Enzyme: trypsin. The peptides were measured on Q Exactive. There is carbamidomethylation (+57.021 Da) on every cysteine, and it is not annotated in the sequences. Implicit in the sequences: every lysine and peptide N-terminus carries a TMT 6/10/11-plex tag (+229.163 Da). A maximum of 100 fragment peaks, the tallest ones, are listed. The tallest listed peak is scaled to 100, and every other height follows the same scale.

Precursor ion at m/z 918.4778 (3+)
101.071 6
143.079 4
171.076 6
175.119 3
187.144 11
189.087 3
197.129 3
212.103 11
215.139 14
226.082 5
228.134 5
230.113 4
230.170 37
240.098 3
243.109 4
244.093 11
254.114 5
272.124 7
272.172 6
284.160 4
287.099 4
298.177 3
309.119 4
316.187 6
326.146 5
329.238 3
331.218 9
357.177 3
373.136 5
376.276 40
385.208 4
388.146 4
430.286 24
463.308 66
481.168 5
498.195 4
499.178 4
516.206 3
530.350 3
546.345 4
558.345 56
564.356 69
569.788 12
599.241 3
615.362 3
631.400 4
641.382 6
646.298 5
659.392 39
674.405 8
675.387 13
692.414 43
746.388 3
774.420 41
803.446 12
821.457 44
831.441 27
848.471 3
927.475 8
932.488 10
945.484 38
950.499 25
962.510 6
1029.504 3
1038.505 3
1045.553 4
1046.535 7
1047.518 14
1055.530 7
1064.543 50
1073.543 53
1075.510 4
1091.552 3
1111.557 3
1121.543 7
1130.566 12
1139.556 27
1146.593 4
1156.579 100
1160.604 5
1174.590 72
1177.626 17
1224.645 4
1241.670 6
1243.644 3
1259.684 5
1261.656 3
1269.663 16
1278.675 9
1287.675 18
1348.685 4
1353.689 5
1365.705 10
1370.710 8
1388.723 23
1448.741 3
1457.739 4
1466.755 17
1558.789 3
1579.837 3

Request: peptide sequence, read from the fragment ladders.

At charge 3+, a precursor m/z of 918.4778 gives a neutral mass of 2752.412 Da.

y ladder from the C-terminus, baseline water + proton = 19.018:
y1 376.276: +357.258 = K(+229.16)
y2 463.308: +87.032 = S
y3 564.356: +101.048 = T
y4 692.414: +128.058 = Q
y5 821.457: +129.043 = E
y6 950.499: +129.042 = E
y7 1064.543: +114.044 = N
y8 1177.626: +113.083 = L/I
y9 1278.675: +101.049 = T
y10 1365.705: +87.030 = S
y11 1466.755: +101.050 = T
y12 1579.837: +113.082 = L/I
Mass difference, last y ion to MH+: 1173.58 = a gap of unknown composition

b ions, from the N-terminus, starting at a proton (1.007):
b1 331.218: +330.211 = T with the terminal +229.16
b2 430.286: +99.068 = V
b3 558.345: +128.059 = Q
b4 659.392: +101.047 = T
b5 774.420: +115.028 = a gap consistent with D
b6 831.441: +57.021 = G
b7 945.484: +114.043 = N
b8 1073.543: +128.059 = Q
b9 1174.590: +101.047 = T
b10 1287.675: +113.085 = L/I
b11 1388.723: +101.048 = T

Combined: TVQT[115.028]GNQTLTSTLNEEQTSK. These steps give only the mass of each gap. I and L are not distinguished.

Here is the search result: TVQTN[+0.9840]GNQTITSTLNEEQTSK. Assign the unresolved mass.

N[+0.9840] weighs 115.027, for the gap of 115.028.
Peptide mass: 2752.413 Da (calculated).

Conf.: confident
Interpreted peaks:
101.071	imm Q
171.076	int(TS-H2O)
187.144	int(TI-CO)
189.087	int(TS)
197.129	int(TI-H2O)
212.103	int(QT-H2O)
215.139	int(TI)
226.082	int(NE-H2O)
228.134	int(VQ)
230.113	int(QT)
230.170	tag ion
243.109	int(NQ)
244.093	int(NE)
287.099	int(N[+0.9840]GN)
298.177	int(TIT-H2O)
316.187	int(TIT)
331.218	b(1)
357.177	int(LNE)
373.136	int(NEE)
376.276	y(1)
388.146	int(TN[+0.9840]GN)
430.286	b(2)
463.308	y(2)
530.350	a(3)
546.345	y(3)-H2O
558.345	b(3)
564.356	y(3)
631.400	a(4)
641.382	b(4)-H2O
659.392	b(4)
674.405	y(4)-H2O
675.387	y(4)-NH3
692.414	y(4)
774.420	b(5)
803.446	y(5)-H2O
821.457	y(5)
831.441	b(6)
927.475	b(7)-H2O
932.488	y(6)-H2O
945.484	b(7)
950.499	y(6)
1045.553	a(8)
1046.535	y(7)-H2O
1047.518	y(7)-NH3
1055.530	b(8)-H2O
1064.543	y(7)
1073.543	b(8)
1146.593	a(9)
1156.579	b(9)-H2O
1160.604	y(8)-NH3
1174.590	b(9)
1177.626	y(8)
1259.684	a(10)
1261.656	y(9)-NH3
1269.663	b(10)-H2O
1278.675	y(9)
1287.675	b(10)
1348.685	y(10)-NH3
1365.705	y(10)
1370.710	b(11)-H2O
1388.723	b(11)
1448.741	y(11)-H2O
1457.739	b(12)-H2O
1466.755	y(11)
1558.789	b(13)-H2O
1579.837	y(12)